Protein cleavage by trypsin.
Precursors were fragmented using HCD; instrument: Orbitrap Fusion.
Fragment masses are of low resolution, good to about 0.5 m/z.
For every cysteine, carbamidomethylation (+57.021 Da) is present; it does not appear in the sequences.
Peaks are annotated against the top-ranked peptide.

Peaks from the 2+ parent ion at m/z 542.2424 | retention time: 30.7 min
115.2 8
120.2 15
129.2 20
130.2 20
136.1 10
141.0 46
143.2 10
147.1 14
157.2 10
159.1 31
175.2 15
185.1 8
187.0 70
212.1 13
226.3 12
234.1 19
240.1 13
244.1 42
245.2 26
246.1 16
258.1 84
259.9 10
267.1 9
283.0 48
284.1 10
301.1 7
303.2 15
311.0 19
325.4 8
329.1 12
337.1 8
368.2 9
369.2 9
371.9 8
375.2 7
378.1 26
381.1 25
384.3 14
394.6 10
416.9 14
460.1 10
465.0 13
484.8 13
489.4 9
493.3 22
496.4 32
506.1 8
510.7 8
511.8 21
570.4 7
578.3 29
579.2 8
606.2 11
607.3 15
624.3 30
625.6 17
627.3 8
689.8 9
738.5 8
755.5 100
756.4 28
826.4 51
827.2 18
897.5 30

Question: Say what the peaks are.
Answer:
120.2,immonium F
147.1,y1
159.1,a2
187.0,b2
234.1,y2
240.1,b3-H2O
258.1,b3
301.1,a4
329.1,b4
378.1,y6++
381.1,y3
460.1,b5
496.4,y4
570.4,b6-H2O
606.2,y5-H2O
624.3,y5
755.5,y6
756.4,y6 isotope
826.4,y7
827.2,y7 isotope
897.5,y8

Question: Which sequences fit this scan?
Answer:
1. ADAAMQDFSK (0.99)